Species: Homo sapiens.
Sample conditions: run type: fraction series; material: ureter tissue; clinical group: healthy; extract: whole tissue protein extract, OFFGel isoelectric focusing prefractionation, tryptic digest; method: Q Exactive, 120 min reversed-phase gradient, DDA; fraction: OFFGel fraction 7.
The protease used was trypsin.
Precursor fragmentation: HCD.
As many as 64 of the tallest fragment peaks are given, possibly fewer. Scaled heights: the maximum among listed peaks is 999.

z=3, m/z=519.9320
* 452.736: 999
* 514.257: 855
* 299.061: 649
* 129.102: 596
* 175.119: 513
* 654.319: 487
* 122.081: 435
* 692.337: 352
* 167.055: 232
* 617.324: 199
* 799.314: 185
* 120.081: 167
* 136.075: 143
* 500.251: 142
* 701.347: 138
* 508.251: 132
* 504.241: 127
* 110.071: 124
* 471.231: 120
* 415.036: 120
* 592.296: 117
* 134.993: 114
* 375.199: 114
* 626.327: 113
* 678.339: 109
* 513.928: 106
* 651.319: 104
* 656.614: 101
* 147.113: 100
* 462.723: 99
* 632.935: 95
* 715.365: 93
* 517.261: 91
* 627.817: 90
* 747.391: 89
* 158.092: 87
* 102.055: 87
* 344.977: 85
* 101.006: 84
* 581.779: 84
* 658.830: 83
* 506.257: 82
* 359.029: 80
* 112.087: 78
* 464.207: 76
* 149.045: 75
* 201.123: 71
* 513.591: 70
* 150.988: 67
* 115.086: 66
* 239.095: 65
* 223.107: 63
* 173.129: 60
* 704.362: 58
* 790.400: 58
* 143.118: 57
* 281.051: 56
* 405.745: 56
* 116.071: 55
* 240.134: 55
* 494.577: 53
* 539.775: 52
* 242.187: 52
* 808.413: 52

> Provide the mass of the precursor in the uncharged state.
By the relation M = (m/z − 1.00728) × 3, M is 1556.774 Da.

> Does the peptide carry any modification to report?
Yes, record cyclisation to pyroglutamate on the N-terminus.

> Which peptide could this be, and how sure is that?
  (pyro)-QKREEMRLEAER (99%)

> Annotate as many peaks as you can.
175.12 y1, 375.20 y3, 504.24 y4, 617.32 y5, 452.74 y7++, 517.26 y8++, 581.78 y9++, 240.13 b2, 654.32 b5, 471.23 b7++, 592.30 b9++, 627.82 b10++, 692.34 b11++, 158.09 y1-NH3, 651.32 y10-NH3++, 715.37 y11-NH3++, 223.11 b2-NH3, 508.25 b4-NH3, 462.72 b7-NH3++, 626.33 a5, 513.93 p-H2O+++, 514.26 p-NH3+++, 102.06 immonium E, 112.09 immonium R-NH3